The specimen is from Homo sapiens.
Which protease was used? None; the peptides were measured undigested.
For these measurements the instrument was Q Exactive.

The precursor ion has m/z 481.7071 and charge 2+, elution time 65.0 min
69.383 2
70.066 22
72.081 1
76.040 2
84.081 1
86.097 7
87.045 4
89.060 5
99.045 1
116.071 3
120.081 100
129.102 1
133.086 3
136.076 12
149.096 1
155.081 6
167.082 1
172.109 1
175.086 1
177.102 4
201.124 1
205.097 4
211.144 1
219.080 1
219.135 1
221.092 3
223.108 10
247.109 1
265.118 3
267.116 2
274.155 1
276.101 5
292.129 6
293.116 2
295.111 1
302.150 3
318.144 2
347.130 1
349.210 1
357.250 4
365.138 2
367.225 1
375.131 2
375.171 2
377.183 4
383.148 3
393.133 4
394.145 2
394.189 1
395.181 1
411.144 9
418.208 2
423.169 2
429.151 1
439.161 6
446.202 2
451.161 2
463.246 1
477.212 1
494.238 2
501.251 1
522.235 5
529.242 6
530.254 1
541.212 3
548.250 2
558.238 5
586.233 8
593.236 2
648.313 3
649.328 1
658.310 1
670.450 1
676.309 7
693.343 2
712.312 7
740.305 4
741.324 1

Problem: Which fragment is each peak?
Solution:
Imm-P 70.066
y1 76.040
Imm-F 120.081
Imm-Y 136.076
PG internal 155.081
y2-H2O 205.097
AM[+15.9949] internal 219.080
b2 221.092
y2 223.108
M[+15.9949]F-CO internal 267.116
GAM[+15.9949] internal 276.101
b3 292.129
M[+15.9949]F internal 295.111
FPG internal 302.150
y4 377.183
GAM[+15.9949]F internal 423.169
b4 439.161
b5-CH4SO 522.235
a5 558.238
b5 586.233
b7-CH4SO 676.309
a7 712.312
b7 740.305

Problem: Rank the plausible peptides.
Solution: YGAM[+15.9949]FPGFG - 99%

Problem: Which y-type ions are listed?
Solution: y1, y2 and y4.